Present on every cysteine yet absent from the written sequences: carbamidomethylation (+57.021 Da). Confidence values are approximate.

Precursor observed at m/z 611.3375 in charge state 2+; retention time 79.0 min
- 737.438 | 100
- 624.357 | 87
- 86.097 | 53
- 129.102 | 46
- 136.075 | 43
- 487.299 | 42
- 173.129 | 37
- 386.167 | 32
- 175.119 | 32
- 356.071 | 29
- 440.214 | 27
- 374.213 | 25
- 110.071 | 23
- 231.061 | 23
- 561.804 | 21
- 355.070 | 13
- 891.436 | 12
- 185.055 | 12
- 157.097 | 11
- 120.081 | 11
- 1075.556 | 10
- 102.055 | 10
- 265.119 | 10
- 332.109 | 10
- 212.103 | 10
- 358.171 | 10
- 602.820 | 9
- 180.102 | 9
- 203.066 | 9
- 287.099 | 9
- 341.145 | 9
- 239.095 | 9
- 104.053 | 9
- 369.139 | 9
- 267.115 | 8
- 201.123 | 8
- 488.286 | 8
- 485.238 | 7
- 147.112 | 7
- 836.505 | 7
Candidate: VGDNVLHLAQR [high, 99%]
Formula: C52H88N18O16 | Calculated monoisotopic mass: 1220.6626 Da | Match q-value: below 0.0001 | Order not shown by the fragments: D3-N4, A9-Q10
Fragment assignments:
- 737.438 | 100 = y6
- 624.357 | 87 = y5
- 86.097 | 53 = Imm-L/I
- 129.102 | 46 = a2
- 136.075 | 43 = ?
- 487.299 | 42 = y4
- 173.129 | 37 = ?
- 386.167 | 32 = b4
- 175.119 | 32 = y1
- 356.071 | 29 = ?
- 440.214 | 27 = ?
- 374.213 | 25 = y3
- 110.071 | 23 = Imm-H
- 231.061 | 23 = ?
- 561.804 | 21 = y10^2+
- 355.070 | 13 = ?
- 891.436 | 12 = ?
- 185.055 | 12 = ?
- 157.097 | 11 = b2
- 120.081 | 11 = ?
- 1075.556 | 10 = ?
- 102.055 | 10 = ?
- 265.119 | 10 = ?
- 332.109 | 10 = ?
- 212.103 | 10 = ?
- 358.171 | 10 = a4
- 602.820 | 9 = p-NH3^2+
- 180.102 | 9 = ?
- 203.066 | 9 = ?
- 287.099 | 9 = internal GDN
- 341.145 | 9 = ?
- 239.095 | 9 = ?
- 104.053 | 9 = ?
- 369.139 | 9 = b4-NH3
- 267.115 | 8 = ?
- 201.123 | 8 = ?
- 488.286 | 8 = ?
- 485.238 | 7 = b5
- 147.112 | 7 = ?
- 836.505 | 7 = y7

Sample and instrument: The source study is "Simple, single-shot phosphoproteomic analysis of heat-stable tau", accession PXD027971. Species listed for the study: Macaca mulatta and Rattus norvegicus. Conditions of this sample: material: dorsolateral prefrontal cortex; time: 7 years of age; age group: young; extract: heat-stable fraction, total lysate (unenriched). Proteolysis: trypsin. What were the spectra measured on? Q Exactive.